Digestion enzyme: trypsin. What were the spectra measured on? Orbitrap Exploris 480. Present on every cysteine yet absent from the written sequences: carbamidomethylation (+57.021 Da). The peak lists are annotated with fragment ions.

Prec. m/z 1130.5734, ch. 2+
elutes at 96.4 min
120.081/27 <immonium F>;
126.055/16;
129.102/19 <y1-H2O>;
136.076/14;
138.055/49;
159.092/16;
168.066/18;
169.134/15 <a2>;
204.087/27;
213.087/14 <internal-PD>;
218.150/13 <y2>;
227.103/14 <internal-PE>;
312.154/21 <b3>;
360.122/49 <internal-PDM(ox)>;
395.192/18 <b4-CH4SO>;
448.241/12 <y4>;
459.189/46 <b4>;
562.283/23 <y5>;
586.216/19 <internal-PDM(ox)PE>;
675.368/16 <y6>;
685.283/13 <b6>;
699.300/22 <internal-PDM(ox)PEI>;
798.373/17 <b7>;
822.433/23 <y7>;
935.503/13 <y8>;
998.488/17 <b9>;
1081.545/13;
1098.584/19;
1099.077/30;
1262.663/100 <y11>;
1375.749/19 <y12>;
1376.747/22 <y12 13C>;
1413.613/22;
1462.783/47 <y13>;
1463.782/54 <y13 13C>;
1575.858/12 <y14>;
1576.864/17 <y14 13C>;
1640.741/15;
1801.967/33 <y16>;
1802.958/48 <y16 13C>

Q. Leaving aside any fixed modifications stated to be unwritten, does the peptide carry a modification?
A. Yes, this peptide has oxidation on M4.

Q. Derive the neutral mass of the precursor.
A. Taking the proton mass 1.00728 off the m/z and then multiplying by 2 gives 2259.132 Da.

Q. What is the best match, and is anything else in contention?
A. VPDM(ox)PEISLPETLFLNTEAK
Chance of being right: 99%